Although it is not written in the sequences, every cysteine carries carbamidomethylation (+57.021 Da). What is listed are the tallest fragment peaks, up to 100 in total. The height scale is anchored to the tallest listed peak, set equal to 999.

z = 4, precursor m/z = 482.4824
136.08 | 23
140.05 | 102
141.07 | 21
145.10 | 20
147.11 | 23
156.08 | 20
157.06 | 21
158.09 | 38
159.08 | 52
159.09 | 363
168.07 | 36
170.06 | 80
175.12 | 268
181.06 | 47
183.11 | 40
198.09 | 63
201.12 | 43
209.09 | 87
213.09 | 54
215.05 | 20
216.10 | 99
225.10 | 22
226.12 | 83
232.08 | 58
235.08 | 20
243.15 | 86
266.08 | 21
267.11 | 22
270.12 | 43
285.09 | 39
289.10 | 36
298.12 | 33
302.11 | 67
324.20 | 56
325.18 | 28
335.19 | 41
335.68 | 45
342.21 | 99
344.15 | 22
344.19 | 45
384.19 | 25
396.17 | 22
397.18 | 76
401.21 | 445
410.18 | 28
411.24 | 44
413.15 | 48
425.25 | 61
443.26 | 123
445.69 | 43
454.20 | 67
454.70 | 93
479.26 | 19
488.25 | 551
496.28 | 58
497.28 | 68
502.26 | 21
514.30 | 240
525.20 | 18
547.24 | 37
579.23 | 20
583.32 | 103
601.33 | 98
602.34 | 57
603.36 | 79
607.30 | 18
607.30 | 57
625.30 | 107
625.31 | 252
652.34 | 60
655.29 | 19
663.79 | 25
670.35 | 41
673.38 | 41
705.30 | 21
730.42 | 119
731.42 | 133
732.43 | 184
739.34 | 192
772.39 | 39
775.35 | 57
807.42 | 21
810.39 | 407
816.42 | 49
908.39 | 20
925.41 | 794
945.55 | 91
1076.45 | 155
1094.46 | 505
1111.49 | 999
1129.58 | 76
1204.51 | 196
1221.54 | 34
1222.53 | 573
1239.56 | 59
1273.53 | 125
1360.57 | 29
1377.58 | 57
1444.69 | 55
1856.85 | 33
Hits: {"NKVTASSQWDANHSPER": "firm"}
Mods: none | Formula: C80H123N27O29 | Calculated monoisotopic mass: 1925.8980 Da | Mass error: +1.3 ppm | Intensity explained: 71% | From protein: F5/8 type C domain-containing protein (NEMVEDRAFT_v1g239698, A7RP38) | Protein positions: 452-468 | Species: Nematostella vectensis | Neutral mass: 1925.900 Da
Interpreted peaks: 1111.49: y9 | 925.41: y8 | 1222.53: y10-NH3 | 488.25: y4 | 1094.46: y9-NH3 | 401.21: y3 | 810.39: y7 | 159.09: imm. W | 175.12: y1 | 514.30: b5 | 739.34: y6 | 443.26: b4 | 625.30: y5 | 583.32: b6-H2O | 342.21: b3 | 216.10: SQ internal | 601.33: b6 | 454.70: y8-NH3^2+ | 243.15: b2 | 226.12: b2-NH3 | 397.18: y7-NH3^2+ | 497.28: b5-NH3 | 302.11: WD internal | 454.20: y8-H2O^2+ | 198.09: SQ-H2O internal | 425.25: b4-H2O | 1239.56: y10 | 496.28: b5-H2O | 324.20: b3-H2O | 159.08: AS internal | 816.42: b8 | 335.68: b7-H2O^2+ | 201.12: VT internal | 670.35: b7-H2O | 183.11: VT-H2O internal | 158.09: y1-NH3 | 547.24: y9-H2O^2+ | 1221.54: y10-H2O | 325.18: b3-NH3 | 410.18: ANHS internal | 663.79: y11^2+ | 384.19: y3-NH3 | 225.10: HS internal | 141.07: AS-H2O internal | 908.39: y8-NH3 | 655.29: y11-NH3^2+ | 607.30: y5-H2O

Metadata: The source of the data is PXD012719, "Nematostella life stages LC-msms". The specimen is from Nematostella vectensis. Peptides were produced with trypsin as the protease. Acquisition was done on Q Exactive. Peaks come from MaxQuant's processed lists, in which most multiply charged fragments are given as 1+.